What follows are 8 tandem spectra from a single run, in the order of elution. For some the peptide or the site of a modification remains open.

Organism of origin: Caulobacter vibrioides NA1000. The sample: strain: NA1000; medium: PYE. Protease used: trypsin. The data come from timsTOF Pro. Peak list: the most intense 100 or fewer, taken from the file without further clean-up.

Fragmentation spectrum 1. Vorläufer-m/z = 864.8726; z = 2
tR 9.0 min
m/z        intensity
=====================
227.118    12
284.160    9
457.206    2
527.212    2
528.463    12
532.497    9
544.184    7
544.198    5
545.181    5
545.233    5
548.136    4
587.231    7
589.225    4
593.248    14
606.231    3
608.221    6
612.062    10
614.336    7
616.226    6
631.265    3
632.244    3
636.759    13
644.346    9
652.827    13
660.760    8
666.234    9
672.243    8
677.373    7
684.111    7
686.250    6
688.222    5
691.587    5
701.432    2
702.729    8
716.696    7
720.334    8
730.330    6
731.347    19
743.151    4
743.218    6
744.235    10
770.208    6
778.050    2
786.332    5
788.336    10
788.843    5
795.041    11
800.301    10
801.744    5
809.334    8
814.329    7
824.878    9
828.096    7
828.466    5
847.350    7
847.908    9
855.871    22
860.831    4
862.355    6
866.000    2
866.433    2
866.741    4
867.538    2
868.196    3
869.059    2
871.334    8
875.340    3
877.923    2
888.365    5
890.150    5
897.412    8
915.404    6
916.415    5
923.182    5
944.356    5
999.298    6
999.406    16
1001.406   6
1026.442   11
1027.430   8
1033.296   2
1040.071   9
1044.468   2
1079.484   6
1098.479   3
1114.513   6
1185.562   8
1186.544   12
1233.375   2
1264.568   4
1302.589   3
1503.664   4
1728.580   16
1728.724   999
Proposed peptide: HN[-17.0265]GHDAAQGQVSSTEAH
How sure: 15%
Alternative assignments: HNGHDAAQ[-17.0265]GQVSSTEAH, probability 10%; HNGHDAAQGQ[-17.0265]VSSTEAH, probability 10%; anything else, probability 65%
Localization is not certain.
Precursor neutral mass: 1727.731 Da
Peak identities (best match):
227.118: y2
457.206: y4
631.265: y6
730.330: y7
915.404: y9
1114.513: y11
1185.562: y12
544.184: b5
814.329: b8
871.334: b9
999.406: b10
1098.479: b11
593.248: b12^2+
636.759: b13^2+
897.412: y9-H2O
1026.442: y10-NH3
786.332: a8
855.871: parent-H2O^2+
1728.724: parent
916.415: y9 iso1

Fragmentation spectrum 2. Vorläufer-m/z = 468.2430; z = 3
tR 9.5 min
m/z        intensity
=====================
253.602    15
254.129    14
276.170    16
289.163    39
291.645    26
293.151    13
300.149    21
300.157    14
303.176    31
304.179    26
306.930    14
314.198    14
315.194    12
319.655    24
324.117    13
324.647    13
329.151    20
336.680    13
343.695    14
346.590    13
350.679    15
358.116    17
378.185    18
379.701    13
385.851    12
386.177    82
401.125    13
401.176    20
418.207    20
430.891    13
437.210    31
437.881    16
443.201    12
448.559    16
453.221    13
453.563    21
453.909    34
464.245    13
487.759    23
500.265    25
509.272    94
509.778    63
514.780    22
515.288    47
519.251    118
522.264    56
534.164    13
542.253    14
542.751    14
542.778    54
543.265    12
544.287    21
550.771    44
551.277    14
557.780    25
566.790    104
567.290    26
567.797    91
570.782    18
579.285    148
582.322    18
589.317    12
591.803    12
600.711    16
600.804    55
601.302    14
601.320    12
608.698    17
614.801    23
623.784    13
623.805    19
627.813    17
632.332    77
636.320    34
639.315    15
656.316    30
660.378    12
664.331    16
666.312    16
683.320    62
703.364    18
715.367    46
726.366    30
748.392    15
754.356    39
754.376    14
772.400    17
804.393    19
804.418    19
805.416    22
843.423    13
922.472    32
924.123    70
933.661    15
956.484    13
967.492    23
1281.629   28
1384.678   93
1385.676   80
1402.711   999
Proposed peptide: NRN[+0.9840]GRTAITDGAR
How sure: 99%
Chemical formula: C54H95N23O21
Calculated monoisotopic mass: 1401.7073 Da
Precursor neutral mass: 1401.707 Da
Peak identities:
303.176: y3
418.207: y4
519.251: y5
632.332: y6
703.364: y7
804.418: y8
509.272: y10^2+
566.790: y11^2+
386.177: b3
443.201: b4
300.157: b5^2+
350.679: b6^2+
550.771: b10^2+
579.285: b11^2+
614.801: b12^2+
401.176: y4-NH3
500.265: y10-H2O^2+
557.780: y11-H2O^2+
636.320: y12-NH3^2+
254.129: b2-NH3
291.645: b5-NH3^2+
683.320: b6-NH3
754.356: b7-NH3
967.492: b9-H2O
542.253: b10-NH3^2+
570.782: b11-NH3^2+
1402.711: parent
509.778: y10^2+ iso1
542.751: b10-NH3^2+ iso1
551.277: b10^2+ iso1
567.290: y11^2+ iso1

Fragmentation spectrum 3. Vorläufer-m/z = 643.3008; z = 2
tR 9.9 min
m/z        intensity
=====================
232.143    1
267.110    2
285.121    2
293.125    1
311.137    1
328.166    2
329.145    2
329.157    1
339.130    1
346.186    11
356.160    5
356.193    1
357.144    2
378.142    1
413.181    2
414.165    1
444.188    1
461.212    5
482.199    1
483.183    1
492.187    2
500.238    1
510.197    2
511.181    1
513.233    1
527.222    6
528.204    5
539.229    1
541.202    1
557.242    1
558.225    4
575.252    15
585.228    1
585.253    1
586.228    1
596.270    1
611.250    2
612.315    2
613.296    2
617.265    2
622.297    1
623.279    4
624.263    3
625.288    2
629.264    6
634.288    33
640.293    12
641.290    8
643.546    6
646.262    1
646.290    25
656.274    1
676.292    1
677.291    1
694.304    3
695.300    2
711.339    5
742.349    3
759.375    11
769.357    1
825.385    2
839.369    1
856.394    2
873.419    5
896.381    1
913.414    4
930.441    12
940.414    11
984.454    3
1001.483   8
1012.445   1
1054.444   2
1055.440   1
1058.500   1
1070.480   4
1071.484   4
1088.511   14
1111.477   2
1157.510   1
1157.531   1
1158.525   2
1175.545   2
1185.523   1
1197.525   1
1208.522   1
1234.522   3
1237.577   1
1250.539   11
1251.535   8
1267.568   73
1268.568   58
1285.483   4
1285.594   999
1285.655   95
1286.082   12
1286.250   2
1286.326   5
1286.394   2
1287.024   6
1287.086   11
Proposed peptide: QS[-18.0106]SAGNLANDNGR
How sure: 35%
Alternative assignments: anything else, probability 65%
Precursor neutral mass: 1284.587 Da
Peak identities:
232.143: y2
346.186: y3
461.212: y4
575.252: y5
646.290: y6
759.375: y7
873.419: y8
930.441: y9
1001.483: y10
1088.511: y11
1157.531: y12
285.121: b3
356.160: b4
413.181: b5
527.222: b6
711.339: b8
825.385: b9
940.414: b10
1054.444: b11
1111.477: b12
329.157: y3-NH3
444.188: y4-NH3
557.242: y5-H2O
558.225: y5-NH3
629.264: y6-NH3
742.349: y7-NH3
856.394: y8-NH3
913.414: y9-NH3
984.454: y10-NH3
1071.484: y11-NH3
267.110: b3-H2O
339.130: b4-NH3
510.197: b6-NH3
622.297: b7-H2O
623.279: b7-NH3
634.288: parent-H2O^2+
1285.594: parent
1055.440: b11 iso1
1158.525: y12 iso1

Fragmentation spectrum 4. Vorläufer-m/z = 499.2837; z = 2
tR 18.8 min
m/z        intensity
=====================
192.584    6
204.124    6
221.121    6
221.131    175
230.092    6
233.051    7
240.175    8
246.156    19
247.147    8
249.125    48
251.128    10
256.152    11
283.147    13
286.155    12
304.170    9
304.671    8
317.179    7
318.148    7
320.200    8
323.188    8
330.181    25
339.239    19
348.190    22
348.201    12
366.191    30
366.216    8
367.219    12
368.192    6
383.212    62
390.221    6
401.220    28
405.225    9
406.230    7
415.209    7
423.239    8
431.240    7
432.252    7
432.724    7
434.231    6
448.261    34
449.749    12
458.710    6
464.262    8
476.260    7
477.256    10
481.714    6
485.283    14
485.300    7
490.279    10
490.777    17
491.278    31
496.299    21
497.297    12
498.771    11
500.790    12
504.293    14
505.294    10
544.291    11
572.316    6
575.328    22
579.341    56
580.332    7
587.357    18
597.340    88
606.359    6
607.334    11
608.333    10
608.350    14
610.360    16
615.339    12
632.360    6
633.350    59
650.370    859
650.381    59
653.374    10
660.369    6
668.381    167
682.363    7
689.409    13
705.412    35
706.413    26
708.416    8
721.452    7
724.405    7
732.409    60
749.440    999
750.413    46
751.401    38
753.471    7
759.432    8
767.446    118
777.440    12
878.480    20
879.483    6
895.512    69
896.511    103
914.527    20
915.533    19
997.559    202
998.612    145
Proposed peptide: TFVAT[-18.0106]IHAR
How sure: 85%
Alternative assignments: anything else, probability 15%
Chemical formula: C46H72N14O11
Calculated monoisotopic mass: 996.5505 Da
Precursor neutral mass: 996.553 Da
Peak identities:
246.156: y2
383.212: y3
496.299: y4
579.341: y5
650.370: y6
749.440: y7
896.511: y8
249.125: b2
348.190: b3
615.339: b6
366.191: y3-NH3
632.360: y6-H2O
633.350: y6-NH3
317.179: y6-NH3^2+
732.409: y7-NH3
366.216: y7-H2O^2+
330.181: b3-H2O
401.220: b4-H2O
597.340: b6-H2O
221.131: a2
320.200: a3
587.357: a6
490.279: parent-H2O^2+
490.777: parent-NH3^2+
997.559: parent
405.225: AT[-18.0106]IH internal

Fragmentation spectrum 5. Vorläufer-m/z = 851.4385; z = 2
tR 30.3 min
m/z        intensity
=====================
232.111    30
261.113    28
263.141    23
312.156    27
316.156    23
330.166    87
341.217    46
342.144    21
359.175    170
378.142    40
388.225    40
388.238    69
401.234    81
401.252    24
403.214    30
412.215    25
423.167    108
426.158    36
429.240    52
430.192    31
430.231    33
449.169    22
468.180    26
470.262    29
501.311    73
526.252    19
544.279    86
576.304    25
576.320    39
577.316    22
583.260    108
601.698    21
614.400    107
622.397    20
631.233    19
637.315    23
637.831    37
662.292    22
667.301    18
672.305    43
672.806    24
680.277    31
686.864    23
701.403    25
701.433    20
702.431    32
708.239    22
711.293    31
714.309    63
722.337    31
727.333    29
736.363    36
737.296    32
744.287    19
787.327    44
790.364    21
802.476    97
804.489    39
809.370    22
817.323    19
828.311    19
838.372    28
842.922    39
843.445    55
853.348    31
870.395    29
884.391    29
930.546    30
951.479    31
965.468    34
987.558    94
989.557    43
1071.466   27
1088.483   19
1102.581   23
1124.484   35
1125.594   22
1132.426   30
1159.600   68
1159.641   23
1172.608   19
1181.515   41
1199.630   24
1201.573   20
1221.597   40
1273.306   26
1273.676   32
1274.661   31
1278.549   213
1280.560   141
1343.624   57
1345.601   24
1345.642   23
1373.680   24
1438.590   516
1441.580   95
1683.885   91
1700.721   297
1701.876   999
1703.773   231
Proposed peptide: LTDVNGDGQTSLINVR
How sure: 90%
Chemical formula: C70H120N22O27
Calculated monoisotopic mass: 1700.8693 Da
Precursor neutral mass: 1700.862 Da
Specificity: one end was not made by the enzyme
Peak identities:
388.225: y3
501.311: y4
614.400: y5
701.433: y6
802.476: y7
930.546: y8
987.558: y9
1102.581: y10
1159.600: y11
686.864: y13^2+
330.166: b3
429.240: b4
1088.483: b11
1201.573: b12
312.156: b3-H2O
526.252: b5-NH3
1071.466: b11-NH3
842.922: parent-NH3^2+
1701.876: parent

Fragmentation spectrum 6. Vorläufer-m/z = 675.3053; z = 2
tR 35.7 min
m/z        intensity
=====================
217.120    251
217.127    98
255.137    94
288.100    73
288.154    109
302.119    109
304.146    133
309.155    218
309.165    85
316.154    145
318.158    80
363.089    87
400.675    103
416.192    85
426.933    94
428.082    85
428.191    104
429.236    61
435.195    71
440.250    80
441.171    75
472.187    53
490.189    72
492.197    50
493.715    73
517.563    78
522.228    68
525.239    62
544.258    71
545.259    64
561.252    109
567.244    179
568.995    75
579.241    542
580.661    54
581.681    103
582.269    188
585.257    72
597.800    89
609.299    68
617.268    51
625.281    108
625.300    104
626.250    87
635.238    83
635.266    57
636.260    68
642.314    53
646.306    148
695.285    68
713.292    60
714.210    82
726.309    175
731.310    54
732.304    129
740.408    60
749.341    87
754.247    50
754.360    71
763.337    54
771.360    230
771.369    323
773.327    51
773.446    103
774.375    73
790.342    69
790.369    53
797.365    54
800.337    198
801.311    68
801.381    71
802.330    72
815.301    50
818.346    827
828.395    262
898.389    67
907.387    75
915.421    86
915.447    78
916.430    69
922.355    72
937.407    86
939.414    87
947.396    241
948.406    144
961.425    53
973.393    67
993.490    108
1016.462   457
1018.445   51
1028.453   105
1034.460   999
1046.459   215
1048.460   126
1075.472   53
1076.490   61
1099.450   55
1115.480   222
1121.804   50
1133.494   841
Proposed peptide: SVEPPNFGSMSPT
How sure: 99%
Chemical formula: C58H88N14O21S
Calculated monoisotopic mass: 1348.5969 Da
Precursor neutral mass: 1348.596 Da
Specificity: one end was not made by the enzyme
Peak identities:
217.120: y2
304.146: y3
435.195: y4
522.228: y5
579.241: y6
726.309: y7
937.407: y9
1034.460: y10
316.154: b3
771.369: b7
828.395: b8
915.421: b9
1046.459: b10
1133.494: b11
1016.462: y10-H2O
898.389: b9-NH3
1028.453: b10-H2O
1115.480: b11-H2O
288.154: a3
309.155: PPN internal
416.192: PNFG internal
916.430: b9 iso1

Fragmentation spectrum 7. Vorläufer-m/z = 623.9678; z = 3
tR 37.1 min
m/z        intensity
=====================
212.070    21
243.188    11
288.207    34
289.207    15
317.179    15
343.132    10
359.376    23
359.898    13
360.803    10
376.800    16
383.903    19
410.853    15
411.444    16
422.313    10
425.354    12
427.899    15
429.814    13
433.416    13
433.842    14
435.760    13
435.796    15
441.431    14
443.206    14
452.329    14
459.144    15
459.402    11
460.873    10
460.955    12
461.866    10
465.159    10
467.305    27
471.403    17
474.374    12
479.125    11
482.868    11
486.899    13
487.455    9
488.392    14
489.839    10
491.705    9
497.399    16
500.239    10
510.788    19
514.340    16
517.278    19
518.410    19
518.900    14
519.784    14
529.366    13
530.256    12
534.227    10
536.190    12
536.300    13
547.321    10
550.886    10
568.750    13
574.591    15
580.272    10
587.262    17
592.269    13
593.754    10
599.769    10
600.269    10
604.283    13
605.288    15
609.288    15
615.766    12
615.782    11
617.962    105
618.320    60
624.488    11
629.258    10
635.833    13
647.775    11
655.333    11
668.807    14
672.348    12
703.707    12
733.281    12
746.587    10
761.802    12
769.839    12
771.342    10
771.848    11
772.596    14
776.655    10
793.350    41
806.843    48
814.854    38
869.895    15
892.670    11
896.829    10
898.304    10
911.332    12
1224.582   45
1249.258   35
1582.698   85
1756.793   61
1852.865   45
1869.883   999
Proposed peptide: no confident match
Precursor neutral mass: 1868.882 Da

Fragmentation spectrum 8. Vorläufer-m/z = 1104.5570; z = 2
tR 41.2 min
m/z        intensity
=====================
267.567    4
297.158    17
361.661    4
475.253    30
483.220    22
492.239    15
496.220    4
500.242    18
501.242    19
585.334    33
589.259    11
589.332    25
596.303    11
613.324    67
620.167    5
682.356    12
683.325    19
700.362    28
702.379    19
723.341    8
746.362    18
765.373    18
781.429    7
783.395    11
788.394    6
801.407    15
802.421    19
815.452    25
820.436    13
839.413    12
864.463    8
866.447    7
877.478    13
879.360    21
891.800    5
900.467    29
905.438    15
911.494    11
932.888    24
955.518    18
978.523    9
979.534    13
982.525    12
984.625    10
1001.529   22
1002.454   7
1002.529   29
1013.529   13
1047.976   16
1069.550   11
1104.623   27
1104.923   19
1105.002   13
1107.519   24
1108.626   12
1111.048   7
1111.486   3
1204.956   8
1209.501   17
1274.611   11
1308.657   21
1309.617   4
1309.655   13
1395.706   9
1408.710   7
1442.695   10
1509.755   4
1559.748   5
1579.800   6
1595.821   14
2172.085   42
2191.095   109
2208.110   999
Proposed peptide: NASNLISTVTN[+0.9840]NYINIAEQK
How sure: 50%
Alternative assignments: NASNLISTVTNN[+0.9840]YINIAEQK, probability 45%
Localization is not certain.
Precursor neutral mass: 2207.099 Da
Peak identities (best match):
475.253: y4
702.379: y6
815.452: y7
978.523: y8
1308.657: y11
1595.821: y14
911.494: y16^2+
500.242: b5
613.324: b6
700.362: b7
801.407: b8
900.467: b9
1001.529: b10
746.362: y13-NH3^2+
483.220: b5-NH3
596.303: b6-NH3
682.356: b7-H2O
683.325: b7-NH3
783.395: b8-H2O
585.334: a6
2208.110: parent
1309.655: y11 iso1